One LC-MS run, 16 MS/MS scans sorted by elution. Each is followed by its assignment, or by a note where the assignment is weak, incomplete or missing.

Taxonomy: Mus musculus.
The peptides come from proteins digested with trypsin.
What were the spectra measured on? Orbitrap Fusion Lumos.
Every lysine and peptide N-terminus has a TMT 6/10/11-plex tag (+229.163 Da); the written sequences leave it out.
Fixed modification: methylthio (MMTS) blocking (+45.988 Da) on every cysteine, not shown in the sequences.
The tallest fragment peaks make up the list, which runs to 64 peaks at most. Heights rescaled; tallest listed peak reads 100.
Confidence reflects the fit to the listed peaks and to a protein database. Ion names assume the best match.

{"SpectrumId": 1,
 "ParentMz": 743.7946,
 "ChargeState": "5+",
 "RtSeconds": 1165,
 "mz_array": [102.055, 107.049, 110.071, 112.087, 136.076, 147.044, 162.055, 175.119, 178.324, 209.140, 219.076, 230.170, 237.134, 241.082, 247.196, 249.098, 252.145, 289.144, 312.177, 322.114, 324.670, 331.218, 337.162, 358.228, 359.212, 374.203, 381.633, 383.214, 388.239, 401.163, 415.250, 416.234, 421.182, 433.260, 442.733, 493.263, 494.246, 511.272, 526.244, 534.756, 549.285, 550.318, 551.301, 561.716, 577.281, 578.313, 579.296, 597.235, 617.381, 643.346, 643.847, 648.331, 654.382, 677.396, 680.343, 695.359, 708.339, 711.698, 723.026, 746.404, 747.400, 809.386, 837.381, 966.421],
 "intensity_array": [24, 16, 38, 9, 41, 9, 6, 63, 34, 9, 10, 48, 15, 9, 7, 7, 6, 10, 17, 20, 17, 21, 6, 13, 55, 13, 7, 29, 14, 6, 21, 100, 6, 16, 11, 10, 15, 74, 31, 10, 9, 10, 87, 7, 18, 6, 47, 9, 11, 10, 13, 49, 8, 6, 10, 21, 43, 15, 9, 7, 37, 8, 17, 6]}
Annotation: nothing assigned
Peptide matches: unknown
Precursor neutral mass: 3713.937 Da

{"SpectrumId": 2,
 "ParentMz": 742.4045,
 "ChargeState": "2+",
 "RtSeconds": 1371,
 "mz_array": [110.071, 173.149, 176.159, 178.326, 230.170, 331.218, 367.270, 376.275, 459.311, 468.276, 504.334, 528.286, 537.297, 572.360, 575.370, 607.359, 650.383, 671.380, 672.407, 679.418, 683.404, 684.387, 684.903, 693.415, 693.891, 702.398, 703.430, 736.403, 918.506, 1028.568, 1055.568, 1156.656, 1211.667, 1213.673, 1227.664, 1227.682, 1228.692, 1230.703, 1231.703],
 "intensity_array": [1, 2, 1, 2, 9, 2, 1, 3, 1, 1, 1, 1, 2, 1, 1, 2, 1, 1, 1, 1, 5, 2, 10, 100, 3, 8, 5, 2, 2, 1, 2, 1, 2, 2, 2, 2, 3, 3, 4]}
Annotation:
| m/z | ion |
|---|---|
| 376.275 | y(1) +K |
| 504.334 | y(2) +Q |
| 575.370 | y(3) +A |
| 703.430 | y(4) +Q |
| 683.404 | b(4)-H3PO4 |
| 693.415 | prec-H3PO4++ |
| 230.170 | tag ion |
Peptide matches:
1) S[+79.9663]RIDQAQK, 60%
2) something else, 40%
Precursor neutral mass: 1482.794 Da

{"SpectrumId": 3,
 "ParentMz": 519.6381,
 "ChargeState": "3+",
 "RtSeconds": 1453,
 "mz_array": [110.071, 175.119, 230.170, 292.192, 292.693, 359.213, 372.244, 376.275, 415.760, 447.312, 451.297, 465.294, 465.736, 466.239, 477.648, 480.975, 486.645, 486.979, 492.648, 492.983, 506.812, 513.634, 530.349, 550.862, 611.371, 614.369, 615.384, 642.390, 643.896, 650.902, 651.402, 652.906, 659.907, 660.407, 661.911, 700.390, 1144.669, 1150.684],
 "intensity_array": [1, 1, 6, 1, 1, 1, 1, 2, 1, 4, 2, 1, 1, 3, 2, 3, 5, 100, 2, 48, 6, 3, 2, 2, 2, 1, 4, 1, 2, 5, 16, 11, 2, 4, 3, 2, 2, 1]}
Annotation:
| m/z | ion |
|---|---|
| 376.275 | y(1) +K |
| 447.312 | y(2) +A |
| 359.213 | b(1) +E |
| 415.760 | b(4)++ +GGK |
| 465.294 | b(5)++ +V |
| 530.349 | y(3)-H3PO4 |
| 550.862 | y(7)-H3PO4++ |
| 506.812 | b(6)-H3PO4++ |
| 486.979 | prec-H3PO4+++ |
| 513.634 | prec-H2O+++ |
| 230.170 | tag ion |
Peptide matches:
1) EGGKVT[+79.9663]AK, 85%
2) something else, 15%
Elemental formula: C57[13C]12H121N13[15N]3O21P | Backbone bonds with an ion: 5 of 7 | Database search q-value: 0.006 | Precursor neutral mass: 1555.892 Da

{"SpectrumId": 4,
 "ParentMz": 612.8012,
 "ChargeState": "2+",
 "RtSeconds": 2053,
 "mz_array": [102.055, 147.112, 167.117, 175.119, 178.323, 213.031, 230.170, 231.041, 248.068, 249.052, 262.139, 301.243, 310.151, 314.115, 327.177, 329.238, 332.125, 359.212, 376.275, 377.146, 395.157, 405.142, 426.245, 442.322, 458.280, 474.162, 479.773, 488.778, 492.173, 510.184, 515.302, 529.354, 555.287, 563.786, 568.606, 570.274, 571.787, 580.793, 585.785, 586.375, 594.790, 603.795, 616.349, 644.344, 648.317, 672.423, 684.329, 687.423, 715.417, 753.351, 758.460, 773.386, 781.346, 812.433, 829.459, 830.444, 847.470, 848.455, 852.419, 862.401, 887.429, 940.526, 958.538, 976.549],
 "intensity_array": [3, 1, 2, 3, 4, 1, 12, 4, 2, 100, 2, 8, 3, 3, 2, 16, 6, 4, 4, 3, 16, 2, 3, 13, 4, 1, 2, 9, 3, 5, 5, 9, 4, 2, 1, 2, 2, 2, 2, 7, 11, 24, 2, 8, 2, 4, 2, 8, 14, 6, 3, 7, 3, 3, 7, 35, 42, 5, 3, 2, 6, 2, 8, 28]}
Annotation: nothing assigned
Peptide matches: no confident match
Precursor neutral mass: 1223.588 Da

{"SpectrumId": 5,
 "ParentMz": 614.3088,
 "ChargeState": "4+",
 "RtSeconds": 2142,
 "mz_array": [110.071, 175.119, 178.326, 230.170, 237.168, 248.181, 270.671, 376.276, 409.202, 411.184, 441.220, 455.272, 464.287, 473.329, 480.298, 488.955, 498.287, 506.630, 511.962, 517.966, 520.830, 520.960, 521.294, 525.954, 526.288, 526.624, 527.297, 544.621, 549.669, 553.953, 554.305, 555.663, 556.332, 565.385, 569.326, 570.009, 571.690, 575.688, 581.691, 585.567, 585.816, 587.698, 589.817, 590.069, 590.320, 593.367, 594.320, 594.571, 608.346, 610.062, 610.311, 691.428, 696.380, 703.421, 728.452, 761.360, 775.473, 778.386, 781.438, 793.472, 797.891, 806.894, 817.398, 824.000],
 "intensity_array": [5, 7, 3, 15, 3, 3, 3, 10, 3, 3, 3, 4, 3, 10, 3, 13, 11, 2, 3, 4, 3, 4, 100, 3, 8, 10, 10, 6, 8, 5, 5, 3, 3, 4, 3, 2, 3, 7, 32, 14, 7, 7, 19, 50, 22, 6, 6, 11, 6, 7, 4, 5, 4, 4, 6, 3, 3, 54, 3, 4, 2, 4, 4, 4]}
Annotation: nothing assigned
Peptide matches: unassigned
Precursor neutral mass: 2453.206 Da

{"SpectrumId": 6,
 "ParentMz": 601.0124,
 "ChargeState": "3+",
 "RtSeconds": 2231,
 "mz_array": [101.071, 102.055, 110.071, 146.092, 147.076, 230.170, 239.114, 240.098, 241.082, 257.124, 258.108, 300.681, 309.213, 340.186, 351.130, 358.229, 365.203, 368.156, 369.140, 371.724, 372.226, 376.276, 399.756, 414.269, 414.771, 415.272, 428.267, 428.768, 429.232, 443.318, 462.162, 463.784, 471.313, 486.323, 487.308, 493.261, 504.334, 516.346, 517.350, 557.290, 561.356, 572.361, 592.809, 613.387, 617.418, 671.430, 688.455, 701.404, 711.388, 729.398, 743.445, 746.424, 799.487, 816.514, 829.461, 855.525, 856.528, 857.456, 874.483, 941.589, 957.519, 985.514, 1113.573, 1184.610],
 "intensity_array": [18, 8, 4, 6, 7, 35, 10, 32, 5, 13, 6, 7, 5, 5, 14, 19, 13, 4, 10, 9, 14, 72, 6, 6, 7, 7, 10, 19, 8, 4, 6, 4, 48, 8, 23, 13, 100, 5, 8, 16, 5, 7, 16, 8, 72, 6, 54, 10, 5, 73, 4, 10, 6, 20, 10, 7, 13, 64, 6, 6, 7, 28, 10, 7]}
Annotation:
| m/z | ion |
|---|---|
| 376.276 | y(1) +K |
| 504.334 | y(2) +Q |
| 617.418 | y(3) +I |
| 309.213 | y(3)++ |
| 688.455 | y(4) +A |
| 816.514 | y(5) +Q |
| 613.387 | b(4) |
| 985.514 | b(7) +DQE |
| 1113.573 | b(8) +Q |
| 1184.610 | b(9) +A |
| 486.323 | y(2)-H2O |
| 487.308 | y(2)-NH3 |
| 671.430 | y(4)-NH3 |
| 799.487 | y(5)-NH3 |
| 711.388 | b(5)-NH3 |
| 957.519 | a(7) |
| 240.098 | int(QE-H2O) |
| 258.108 | int(QE) |
| 101.071 | immonium Q |
| 102.055 | immonium E |
| 230.170 | tag ion |
Peptide matches:
1) NVVADQEQAIQK, 55%
2) NVVADQEAQIQK, 15%
3) something else, 30%
The order of two neighbouring residues is in doubt.
Precursor neutral mass: 1800.015 Da

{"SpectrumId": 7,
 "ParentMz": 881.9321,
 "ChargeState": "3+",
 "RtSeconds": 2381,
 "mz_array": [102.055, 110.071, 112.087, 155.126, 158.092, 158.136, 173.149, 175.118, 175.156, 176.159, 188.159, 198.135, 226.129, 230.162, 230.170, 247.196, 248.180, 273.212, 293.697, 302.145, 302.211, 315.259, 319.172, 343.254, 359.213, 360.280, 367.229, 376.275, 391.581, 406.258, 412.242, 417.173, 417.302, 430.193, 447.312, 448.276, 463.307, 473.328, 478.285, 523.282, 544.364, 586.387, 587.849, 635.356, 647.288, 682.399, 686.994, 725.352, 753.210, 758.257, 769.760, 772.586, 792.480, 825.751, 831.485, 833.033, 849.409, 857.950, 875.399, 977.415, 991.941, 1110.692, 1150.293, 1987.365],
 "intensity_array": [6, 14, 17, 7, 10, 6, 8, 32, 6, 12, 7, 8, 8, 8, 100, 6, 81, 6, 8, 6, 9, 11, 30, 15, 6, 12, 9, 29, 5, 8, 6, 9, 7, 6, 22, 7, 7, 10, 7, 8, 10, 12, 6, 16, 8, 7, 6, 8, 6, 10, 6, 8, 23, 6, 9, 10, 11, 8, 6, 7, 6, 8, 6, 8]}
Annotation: nothing assigned
Peptide matches: no reliable match
Precursor neutral mass: 2642.774 Da

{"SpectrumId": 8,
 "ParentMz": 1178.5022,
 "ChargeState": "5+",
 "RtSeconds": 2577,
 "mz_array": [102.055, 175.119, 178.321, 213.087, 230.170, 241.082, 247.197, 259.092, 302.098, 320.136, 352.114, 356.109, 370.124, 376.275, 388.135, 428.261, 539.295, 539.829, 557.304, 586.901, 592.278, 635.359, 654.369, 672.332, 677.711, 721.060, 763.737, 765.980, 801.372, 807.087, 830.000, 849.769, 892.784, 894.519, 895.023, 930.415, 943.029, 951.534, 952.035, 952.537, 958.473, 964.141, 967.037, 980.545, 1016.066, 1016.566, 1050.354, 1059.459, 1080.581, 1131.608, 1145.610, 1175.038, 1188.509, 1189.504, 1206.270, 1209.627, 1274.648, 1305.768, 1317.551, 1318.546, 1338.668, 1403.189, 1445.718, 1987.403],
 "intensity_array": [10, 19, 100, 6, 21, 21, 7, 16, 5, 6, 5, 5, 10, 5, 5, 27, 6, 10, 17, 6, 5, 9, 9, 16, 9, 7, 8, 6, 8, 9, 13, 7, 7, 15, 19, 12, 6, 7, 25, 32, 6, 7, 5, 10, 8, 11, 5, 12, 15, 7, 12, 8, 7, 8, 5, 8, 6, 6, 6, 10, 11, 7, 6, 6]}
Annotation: nothing assigned
Peptide matches: no peptide assigned
Precursor neutral mass: 5887.475 Da

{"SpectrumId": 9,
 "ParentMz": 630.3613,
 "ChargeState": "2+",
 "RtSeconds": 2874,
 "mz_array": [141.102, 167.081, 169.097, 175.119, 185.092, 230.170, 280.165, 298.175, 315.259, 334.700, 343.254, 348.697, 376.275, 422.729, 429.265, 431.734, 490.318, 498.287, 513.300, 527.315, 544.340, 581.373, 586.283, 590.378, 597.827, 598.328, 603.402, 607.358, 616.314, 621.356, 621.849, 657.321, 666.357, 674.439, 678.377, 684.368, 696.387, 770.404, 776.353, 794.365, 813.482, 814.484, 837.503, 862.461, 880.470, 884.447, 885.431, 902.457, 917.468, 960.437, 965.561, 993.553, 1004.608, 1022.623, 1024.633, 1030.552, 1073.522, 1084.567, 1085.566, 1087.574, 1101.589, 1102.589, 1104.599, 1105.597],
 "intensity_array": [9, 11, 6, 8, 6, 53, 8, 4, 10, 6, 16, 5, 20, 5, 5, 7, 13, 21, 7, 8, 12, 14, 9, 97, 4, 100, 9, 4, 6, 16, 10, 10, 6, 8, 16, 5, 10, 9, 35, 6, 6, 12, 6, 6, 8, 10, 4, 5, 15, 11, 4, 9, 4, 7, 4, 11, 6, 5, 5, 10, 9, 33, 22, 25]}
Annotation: nothing assigned
Peptide matches: no peptide assigned
Precursor neutral mass: 1258.708 Da

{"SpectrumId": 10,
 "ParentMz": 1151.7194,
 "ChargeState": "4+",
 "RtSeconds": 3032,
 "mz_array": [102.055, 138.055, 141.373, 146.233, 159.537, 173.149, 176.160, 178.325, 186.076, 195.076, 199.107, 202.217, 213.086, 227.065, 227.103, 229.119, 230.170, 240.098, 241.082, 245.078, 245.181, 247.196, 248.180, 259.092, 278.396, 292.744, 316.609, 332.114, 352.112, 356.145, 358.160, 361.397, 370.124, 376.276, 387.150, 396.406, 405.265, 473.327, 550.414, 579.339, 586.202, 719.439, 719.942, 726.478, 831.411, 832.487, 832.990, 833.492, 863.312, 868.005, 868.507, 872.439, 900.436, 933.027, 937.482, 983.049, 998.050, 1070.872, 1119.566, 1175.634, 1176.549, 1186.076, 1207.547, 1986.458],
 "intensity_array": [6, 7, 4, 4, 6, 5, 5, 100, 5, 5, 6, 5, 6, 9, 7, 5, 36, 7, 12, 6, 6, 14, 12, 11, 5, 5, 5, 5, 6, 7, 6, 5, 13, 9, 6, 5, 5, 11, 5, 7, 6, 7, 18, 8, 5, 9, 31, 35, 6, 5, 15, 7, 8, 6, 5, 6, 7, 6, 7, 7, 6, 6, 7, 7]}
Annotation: nothing assigned
Peptide matches: no confident match
Precursor neutral mass: 4602.848 Da

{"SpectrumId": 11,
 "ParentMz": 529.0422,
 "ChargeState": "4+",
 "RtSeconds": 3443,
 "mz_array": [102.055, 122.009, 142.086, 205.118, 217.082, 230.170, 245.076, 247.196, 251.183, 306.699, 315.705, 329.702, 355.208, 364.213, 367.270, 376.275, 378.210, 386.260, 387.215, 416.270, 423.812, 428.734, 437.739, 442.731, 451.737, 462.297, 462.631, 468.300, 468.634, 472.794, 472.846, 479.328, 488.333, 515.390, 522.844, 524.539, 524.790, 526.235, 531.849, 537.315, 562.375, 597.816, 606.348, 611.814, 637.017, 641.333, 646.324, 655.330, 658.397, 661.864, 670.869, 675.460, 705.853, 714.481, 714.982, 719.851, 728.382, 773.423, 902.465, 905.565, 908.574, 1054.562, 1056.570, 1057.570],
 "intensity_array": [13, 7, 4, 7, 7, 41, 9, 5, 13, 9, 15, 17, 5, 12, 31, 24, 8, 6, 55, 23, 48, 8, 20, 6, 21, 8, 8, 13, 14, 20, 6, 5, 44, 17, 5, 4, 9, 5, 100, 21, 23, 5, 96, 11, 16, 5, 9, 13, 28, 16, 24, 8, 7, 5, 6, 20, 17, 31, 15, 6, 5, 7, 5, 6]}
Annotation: nothing assigned
Peptide matches: unassigned
Precursor neutral mass: 2112.140 Da

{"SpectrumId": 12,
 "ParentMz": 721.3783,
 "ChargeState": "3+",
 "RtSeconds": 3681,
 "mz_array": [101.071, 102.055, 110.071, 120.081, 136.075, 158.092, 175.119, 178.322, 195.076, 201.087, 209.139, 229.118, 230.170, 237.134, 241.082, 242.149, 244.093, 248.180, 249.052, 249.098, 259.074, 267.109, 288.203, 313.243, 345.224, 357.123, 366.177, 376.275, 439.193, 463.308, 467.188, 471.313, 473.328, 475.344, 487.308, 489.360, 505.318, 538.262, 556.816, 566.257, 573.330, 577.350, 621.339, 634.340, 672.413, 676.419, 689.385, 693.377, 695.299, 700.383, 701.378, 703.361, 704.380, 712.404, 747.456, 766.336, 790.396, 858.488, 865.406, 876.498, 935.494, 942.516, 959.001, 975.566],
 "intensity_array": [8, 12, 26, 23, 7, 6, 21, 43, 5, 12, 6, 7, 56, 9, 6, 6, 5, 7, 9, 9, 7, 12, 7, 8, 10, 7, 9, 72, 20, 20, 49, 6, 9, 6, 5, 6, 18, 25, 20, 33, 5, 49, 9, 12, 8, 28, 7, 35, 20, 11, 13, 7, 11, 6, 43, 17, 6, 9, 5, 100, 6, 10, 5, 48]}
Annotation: nothing assigned
Peptide matches: no peptide assigned
Precursor neutral mass: 2161.113 Da

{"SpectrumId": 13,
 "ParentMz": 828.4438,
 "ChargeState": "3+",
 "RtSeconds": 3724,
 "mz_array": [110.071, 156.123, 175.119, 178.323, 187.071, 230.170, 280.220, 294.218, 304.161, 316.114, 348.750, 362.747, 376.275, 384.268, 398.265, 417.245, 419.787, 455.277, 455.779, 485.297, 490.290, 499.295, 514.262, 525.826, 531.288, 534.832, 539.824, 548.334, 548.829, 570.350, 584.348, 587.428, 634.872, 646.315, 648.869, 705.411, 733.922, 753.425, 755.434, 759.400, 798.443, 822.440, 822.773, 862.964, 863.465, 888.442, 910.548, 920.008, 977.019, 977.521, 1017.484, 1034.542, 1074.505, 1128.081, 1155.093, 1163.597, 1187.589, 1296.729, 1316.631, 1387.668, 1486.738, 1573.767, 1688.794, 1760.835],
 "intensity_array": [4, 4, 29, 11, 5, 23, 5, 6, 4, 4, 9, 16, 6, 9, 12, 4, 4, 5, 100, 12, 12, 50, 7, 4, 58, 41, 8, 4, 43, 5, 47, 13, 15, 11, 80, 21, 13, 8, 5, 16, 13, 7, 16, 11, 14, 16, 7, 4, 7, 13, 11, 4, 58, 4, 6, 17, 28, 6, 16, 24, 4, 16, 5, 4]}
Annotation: nothing assigned
Peptide matches: unknown
Precursor neutral mass: 2482.310 Da

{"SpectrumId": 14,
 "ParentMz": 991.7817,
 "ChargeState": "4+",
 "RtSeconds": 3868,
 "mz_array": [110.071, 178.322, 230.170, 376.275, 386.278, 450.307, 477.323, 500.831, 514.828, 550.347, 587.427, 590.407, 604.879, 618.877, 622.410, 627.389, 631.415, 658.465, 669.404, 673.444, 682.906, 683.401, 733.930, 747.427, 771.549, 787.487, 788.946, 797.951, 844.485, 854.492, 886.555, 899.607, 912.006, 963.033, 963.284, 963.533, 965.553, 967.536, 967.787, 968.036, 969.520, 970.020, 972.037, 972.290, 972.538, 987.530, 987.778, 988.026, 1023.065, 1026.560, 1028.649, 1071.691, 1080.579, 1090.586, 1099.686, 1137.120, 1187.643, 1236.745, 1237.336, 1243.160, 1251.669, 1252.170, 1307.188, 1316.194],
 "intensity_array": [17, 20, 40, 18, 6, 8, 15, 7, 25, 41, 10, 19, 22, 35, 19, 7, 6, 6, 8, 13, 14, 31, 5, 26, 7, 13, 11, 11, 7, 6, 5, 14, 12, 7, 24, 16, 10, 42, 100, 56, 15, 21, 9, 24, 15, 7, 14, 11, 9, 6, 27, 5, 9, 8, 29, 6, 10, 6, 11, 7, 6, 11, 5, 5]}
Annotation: nothing assigned
Peptide matches: unknown
Precursor neutral mass: 3963.098 Da

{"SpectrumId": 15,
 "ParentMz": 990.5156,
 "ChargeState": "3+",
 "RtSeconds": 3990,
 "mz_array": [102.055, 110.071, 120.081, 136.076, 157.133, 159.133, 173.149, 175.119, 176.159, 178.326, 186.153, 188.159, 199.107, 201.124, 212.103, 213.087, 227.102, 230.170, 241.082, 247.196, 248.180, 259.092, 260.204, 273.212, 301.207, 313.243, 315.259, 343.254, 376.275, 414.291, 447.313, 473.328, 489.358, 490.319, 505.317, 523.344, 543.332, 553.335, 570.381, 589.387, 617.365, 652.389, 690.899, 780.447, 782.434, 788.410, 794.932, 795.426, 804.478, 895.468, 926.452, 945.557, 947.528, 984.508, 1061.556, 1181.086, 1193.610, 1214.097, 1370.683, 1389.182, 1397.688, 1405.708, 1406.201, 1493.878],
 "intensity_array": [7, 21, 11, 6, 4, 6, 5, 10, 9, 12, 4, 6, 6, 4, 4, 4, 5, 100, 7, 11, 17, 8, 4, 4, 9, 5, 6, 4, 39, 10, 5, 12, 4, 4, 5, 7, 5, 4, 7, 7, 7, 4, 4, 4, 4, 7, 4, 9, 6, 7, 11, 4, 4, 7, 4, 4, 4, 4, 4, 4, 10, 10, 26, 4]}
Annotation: nothing assigned
Peptide matches: none found
Precursor neutral mass: 2968.525 Da

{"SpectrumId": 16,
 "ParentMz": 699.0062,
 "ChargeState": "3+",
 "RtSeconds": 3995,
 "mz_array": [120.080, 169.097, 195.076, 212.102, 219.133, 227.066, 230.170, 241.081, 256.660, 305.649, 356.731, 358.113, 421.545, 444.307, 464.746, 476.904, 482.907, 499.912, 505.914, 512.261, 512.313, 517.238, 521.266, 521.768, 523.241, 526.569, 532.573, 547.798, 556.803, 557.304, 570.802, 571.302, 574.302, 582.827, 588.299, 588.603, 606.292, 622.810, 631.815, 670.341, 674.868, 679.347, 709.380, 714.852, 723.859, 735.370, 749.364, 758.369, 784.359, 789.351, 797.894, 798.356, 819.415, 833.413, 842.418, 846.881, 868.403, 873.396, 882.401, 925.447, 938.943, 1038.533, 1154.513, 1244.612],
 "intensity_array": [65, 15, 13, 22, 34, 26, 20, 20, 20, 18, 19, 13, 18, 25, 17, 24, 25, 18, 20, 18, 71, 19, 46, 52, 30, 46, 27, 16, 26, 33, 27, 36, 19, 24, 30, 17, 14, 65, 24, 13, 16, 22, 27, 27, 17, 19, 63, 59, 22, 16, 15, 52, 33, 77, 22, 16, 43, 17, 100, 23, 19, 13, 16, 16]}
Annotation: nothing assigned
Peptide matches: no peptide assigned
Precursor neutral mass: 2093.997 Da